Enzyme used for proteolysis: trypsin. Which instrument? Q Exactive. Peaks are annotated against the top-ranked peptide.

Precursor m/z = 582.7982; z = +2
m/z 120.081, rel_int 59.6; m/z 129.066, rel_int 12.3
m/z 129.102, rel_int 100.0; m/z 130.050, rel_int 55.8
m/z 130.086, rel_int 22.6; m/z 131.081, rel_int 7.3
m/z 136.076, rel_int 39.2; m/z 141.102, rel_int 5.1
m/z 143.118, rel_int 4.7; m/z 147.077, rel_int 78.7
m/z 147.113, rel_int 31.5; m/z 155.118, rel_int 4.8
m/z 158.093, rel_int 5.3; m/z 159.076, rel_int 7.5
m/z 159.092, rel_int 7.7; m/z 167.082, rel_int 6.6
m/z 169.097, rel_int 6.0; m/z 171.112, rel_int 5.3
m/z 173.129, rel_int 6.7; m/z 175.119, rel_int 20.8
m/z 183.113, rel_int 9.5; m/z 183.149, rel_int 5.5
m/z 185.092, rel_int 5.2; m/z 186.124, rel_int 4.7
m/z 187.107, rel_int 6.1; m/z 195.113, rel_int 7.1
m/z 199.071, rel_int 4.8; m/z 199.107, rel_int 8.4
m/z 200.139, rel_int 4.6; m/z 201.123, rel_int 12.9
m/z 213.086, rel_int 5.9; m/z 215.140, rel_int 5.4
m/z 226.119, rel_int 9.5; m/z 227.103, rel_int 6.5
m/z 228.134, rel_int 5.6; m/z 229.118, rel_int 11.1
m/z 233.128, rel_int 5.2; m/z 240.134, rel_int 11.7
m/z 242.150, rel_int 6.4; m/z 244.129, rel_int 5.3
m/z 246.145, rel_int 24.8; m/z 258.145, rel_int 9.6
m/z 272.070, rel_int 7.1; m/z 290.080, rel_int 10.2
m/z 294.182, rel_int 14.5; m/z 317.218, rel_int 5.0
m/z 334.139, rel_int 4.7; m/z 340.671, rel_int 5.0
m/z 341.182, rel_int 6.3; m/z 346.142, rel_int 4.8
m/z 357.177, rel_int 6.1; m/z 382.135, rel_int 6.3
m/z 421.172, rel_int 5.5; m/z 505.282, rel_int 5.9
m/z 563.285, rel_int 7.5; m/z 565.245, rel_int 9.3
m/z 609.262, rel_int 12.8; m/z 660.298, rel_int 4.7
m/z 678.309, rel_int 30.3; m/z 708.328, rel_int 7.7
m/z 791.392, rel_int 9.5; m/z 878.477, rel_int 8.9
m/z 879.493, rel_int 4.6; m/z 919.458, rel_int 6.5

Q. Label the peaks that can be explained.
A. {"120.081": "imm F", "129.066": "y1-H2O+", "130.050": "y1-NH3+", "147.077": "y1+", "228.134": "y2-H2O+", "229.118": "y2-NH3+", "240.134": "b2-H2O+", "246.145": "y2+", "258.145": "b2+", "334.139": "internal AFD", "357.177": "y3-NH3+", "421.172": "internal SAFD", "563.285": "b5+", "660.298": "b6-H2O+", "678.309": "b6+", "791.392": "b7+", "919.458": "b8+"}

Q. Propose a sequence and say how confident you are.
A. KESAFDLQVQ
P(correct): 99%

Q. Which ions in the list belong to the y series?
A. y1 and y2.

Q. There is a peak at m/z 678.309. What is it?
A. Ion: b6+. m/z: 678.309. Corresponds to the first 6 residues (KESAFD), charge 1+.

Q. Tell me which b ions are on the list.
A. b2, b5, b6, b7 and b8.